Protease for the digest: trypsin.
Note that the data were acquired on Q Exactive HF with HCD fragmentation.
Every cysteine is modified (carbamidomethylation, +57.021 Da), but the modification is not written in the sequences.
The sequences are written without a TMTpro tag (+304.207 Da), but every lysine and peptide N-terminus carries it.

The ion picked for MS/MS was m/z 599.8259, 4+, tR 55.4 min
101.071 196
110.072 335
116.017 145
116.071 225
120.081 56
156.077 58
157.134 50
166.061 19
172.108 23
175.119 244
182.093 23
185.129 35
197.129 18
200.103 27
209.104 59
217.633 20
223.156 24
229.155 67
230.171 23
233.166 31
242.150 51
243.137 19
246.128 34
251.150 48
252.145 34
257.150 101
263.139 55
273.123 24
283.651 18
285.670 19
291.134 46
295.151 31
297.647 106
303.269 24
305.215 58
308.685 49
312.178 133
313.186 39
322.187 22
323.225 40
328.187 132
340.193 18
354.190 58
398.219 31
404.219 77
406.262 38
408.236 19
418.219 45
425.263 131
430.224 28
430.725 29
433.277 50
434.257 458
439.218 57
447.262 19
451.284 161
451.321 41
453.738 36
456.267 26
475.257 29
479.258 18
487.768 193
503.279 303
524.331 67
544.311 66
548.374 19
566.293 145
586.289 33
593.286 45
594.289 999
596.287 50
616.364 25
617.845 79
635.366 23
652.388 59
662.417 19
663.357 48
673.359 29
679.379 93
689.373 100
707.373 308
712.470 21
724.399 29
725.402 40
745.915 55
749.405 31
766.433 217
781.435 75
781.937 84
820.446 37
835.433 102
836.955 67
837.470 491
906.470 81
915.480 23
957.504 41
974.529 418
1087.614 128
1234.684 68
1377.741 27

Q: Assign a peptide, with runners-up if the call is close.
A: ECLQALE[Methyl]FLHANQVIHR (highly likely)

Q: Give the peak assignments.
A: 101.07 is Q immonium, 110.07 is H immonium, 120.08 is F immonium, 157.13 is AL-CO internal, 172.11 is QA-CO internal, 175.12 is y1, 185.13 is AL internal, 200.10 is QA internal, 209.10 is HA internal, 223.16 is LH-CO internal, 229.16 is LE[Methyl]-CO internal, 242.15 is LQ internal, 251.15 is LH internal, 257.15 is LE[Methyl] internal, 263.14 is E[Methyl]F-CO internal, 273.12 is E[Methyl]F-H2O internal, 291.13 is E[Methyl]F internal, 295.15 is y2-NH3, 305.22 is intact tag, 312.18 is y2, 313.19 is LQA internal, 322.19 is LHA internal, 328.19 is ALE[Methyl] internal, 398.22 is FLH internal, 404.22 is LE[Methyl]F internal, 406.26 is a1, 408.24 is y3-NH3, 425.26 is y3, 434.26 is b1, 475.26 is ALE[Methyl]F internal, 479.26 is y8-NH3 2+, 487.77 is y8 2+, 524.33 is y4, 544.31 is y9 2+, 566.29 is a2, 594.29 is b2, 617.85 is y10 2+, 635.37 is y5-NH3, 652.39 is y5, 679.38 is a3, 689.37 is y11 2+, 707.37 is b3, 745.92 is y12 2+, 749.41 is y6-NH3, 766.43 is y6, 781.44 is y13 2+, 781.94 is y13 2+ M+1, 820.45 is y7-NH3, 835.43 is b4, 836.96 is y14-NH3 2+, 837.47 is y7, 906.47 is b5, 957.50 is y8-NH3, 974.53 is y8, 1087.61 is y9, 1234.68 is y10, 1377.74 is y11

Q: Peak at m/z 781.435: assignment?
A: mz=781.435; ion=y13 2+; description=the last 13 residues (ALEFLHANQVIHR), charge 2+

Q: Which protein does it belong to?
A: Serine/threonine-protein kinase PAK 2 (PAK2, Q13177), residues 351 to 367.

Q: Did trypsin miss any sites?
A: None.

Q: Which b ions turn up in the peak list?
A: b1, b2, b3, b4 and b5.